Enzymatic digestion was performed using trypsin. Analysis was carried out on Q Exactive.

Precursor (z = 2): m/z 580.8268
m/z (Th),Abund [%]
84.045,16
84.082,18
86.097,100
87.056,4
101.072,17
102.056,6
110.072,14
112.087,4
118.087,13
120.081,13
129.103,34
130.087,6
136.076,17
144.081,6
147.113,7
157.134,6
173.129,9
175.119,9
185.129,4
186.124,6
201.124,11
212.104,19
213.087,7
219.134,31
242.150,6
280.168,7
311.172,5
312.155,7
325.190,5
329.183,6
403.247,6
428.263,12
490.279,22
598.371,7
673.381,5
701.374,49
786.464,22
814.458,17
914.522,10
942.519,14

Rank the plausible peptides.
RVFSPNLQTV (confidence 0.99)

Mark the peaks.
m/z 86.097: imm(L/I)
m/z 701.374: b6
m/z 219.134: y2
m/z 490.279: b4
m/z 786.464: a7
m/z 212.104: int(PN)
m/z 101.072: imm(Q)
m/z 814.458: b7
m/z 84.045: imm(Q-NH3)
m/z 942.519: b8
m/z 118.087: y1
m/z 120.081: imm(F)
m/z 201.124: y2-H2O
m/z 914.522: a8
m/z 329.183: y3-H2O
m/z 403.247: b3
m/z 242.150: int(LQ)
m/z 673.381: a6
m/z 325.190: int(PNL)
m/z 112.087: imm(R-NH3)
m/z 87.056: imm(N)

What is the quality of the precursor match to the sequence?
Taking 580.8248 as the calculated m/z, the error equals +3.5 ppm.

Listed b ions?
b3, b4, b6, b7 and b8.

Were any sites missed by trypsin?
Missed sites: 1, after R1.

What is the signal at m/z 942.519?
Peak at m/z 942.519, assigned b8: the first 8 residues (RVFSPNLQ), charge 1+.